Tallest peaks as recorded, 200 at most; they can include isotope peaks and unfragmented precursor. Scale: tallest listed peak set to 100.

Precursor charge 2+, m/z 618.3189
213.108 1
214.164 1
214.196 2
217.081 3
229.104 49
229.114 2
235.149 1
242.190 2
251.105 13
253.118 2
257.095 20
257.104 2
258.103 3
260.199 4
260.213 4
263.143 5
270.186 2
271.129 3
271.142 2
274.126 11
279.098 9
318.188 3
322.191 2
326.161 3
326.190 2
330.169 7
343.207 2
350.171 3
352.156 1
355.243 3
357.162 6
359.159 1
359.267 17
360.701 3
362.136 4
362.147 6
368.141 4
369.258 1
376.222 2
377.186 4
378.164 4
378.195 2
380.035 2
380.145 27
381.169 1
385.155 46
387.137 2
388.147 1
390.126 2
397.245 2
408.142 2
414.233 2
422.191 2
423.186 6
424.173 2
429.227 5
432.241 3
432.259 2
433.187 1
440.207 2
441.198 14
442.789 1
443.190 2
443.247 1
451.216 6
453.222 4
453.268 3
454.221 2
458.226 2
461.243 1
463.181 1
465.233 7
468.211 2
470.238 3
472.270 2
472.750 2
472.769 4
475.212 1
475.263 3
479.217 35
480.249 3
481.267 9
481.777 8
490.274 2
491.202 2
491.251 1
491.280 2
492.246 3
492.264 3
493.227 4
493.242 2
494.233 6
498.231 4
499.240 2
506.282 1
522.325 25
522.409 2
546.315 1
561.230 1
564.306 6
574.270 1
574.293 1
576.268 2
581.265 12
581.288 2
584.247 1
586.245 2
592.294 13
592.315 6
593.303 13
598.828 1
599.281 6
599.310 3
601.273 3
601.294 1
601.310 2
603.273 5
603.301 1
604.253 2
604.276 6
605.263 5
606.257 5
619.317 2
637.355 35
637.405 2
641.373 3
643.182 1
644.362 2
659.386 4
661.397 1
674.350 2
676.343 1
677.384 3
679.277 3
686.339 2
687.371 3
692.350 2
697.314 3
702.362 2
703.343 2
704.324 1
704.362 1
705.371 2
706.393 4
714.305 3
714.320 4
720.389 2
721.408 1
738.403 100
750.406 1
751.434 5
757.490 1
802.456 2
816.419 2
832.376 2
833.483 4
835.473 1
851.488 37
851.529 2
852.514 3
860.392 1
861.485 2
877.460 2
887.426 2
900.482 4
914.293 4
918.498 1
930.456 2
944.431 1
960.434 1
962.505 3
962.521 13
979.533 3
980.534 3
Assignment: C[Pyro-carbamidomethyl]LQLTDYVIK
Estimated confidence: favoured
Neutral mass: 1234.623 Da
Peak labels:
y6	738.40
a2	229.10
b3	385.16
y7	851.49
y5	637.36
int. TDY	380.15
y4	522.33
b2	257.10
y3	359.27
y8-NH3	962.52
b5-H2O	581.27
y8-H2O 2+	481.27
int. DY	279.10
b5	599.28
a3	357.16
y7-H2O	833.48
y2	260.20
int. LTDY	493.23
int. DYV	378.16
b4	498.23
int. TDY-H2O	362.14
b6	714.31
y8	979.53
int. TD	217.08
y6-H2O 2+	360.70
y8 M+1	980.53
y8 2+	490.27
int. YVI	376.22
int. QLTD	458.23
y6-H2O	720.39
int. DYVI	491.25

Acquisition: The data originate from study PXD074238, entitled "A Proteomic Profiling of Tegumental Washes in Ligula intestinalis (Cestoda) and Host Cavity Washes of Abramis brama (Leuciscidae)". Sample details: extract: PBS wash with protease inhibitors. Protease used: trypsin. Measurements were performed with timsTOF Pro as the instrument.